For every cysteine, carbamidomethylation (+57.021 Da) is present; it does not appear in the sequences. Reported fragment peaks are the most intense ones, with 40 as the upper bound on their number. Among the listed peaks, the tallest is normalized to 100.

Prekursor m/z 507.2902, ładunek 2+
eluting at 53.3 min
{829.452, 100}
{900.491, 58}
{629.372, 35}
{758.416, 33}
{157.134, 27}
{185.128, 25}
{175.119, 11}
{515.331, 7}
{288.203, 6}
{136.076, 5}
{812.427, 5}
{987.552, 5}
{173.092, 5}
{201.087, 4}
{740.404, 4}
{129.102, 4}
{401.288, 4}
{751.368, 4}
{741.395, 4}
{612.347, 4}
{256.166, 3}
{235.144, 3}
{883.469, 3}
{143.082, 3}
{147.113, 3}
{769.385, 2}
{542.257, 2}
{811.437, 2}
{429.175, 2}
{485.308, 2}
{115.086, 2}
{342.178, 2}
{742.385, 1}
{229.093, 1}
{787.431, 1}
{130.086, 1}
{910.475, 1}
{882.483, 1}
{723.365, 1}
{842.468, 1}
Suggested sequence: LAAENNLLR (prob. 99%)
PTMs: none
Chemical formula: C43H76N14O14
Precursor error: -0.7 ppm
Intensity explained: 90%
Bond coverage: 8 of 8
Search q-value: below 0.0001
Order not shown by the fragments: none
Peak assignments:
115.086 → int AA-CO
143.082 → int AA
157.134 → a(2)
173.092 → int AE-CO
175.119 → y(1)
185.128 → b(2)
201.087 → int AE
229.093 → int NN
256.166 → b(3)
288.203 → y(2)
342.178 → int NNL
401.288 → y(3)
429.175 → int AENN
515.331 → y(4)
612.347 → y(5)-NH3
629.372 → y(5)
740.404 → y(6)-H2O
741.395 → y(6)-NH3
758.416 → y(6)
811.437 → y(7)-H2O
812.427 → y(7)-NH3
829.452 → y(7)
882.483 → y(8)-H2O
883.469 → y(8)-NH3
900.491 → y(8)

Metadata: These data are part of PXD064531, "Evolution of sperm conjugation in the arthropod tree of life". Conditions of this sample: organism: Cuerna striata; material: spermatostyles (pooled from several males); extract: SDS-PAGE gel slice, in-gel tryptic digest; fraction: gel slice 3. Enzyme: trypsin. Acquisition instrument: Orbitrap Fusion Lumos.